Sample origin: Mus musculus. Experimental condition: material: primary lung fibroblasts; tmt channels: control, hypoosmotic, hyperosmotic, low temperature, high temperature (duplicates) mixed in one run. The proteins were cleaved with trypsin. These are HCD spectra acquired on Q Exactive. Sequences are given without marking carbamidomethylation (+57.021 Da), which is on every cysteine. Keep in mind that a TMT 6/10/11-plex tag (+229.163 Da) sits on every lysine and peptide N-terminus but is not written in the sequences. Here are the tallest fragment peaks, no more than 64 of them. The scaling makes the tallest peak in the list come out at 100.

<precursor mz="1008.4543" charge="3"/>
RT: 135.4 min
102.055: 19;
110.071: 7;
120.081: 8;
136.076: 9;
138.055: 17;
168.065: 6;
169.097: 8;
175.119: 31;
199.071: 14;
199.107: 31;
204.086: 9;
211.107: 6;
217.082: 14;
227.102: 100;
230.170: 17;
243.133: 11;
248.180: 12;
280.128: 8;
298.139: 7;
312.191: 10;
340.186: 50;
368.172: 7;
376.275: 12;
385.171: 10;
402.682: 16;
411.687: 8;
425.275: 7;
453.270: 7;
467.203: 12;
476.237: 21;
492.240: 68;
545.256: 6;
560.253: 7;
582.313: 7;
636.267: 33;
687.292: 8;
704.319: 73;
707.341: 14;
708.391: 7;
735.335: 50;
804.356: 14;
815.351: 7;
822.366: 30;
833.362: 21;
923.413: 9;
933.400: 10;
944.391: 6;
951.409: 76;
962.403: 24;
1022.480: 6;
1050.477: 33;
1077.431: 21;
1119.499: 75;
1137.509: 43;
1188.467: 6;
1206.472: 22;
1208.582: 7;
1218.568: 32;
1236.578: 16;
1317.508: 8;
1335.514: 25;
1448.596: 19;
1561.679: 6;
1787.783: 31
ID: MDCVSEVSVPEILEEDEEPDSTER (0.99)
Modifications: only the fixed ones | Monoisotopic mass: 3022.3474 Da | Precursor mass error: -2.1 ppm | Share of listed intensity explained: 85% | Protein: Inositol 1,4,5-trisphosphate-gated calcium channel ITPR3 (Itpr3, P70227) | Protein's organism: Mus musculus | Measured neutral mass: 3022.341 Da
Labelled peaks: 102.055 = immonium E, 175.119 = y1, 199.071 = int SE-H2O, 199.107 = int PE-CO, 217.082 = int SE, 227.102 = int PE, 230.170 = tag ion, 243.133 = int EI, 340.186 = int PEI, 453.270 = int PEIL, 476.237 = b2, 492.240 = y4, 582.313 = int PEILE, 636.267 = b3, 687.292 = y6-NH3, 704.319 = y6, 707.341 = a4, 735.335 = b4, 804.356 = b5-H2O, 815.351 = y7-H2O, 822.366 = b5, 833.362 = y7, 923.413 = a6, 933.400 = b6-H2O, 944.391 = y8-H2O, 951.409 = b6, 962.403 = y8, 1022.480 = a7, 1050.477 = b7, 1077.431 = y9, 1119.499 = b8-H2O, 1137.509 = b8, 1188.467 = y10-H2O, 1206.472 = y10, 1208.582 = a9, 1218.568 = b9-H2O, 1236.578 = b9, 1317.508 = y11-H2O, 1335.514 = y11, 1448.596 = y12, 1561.679 = y13, 1787.783 = y15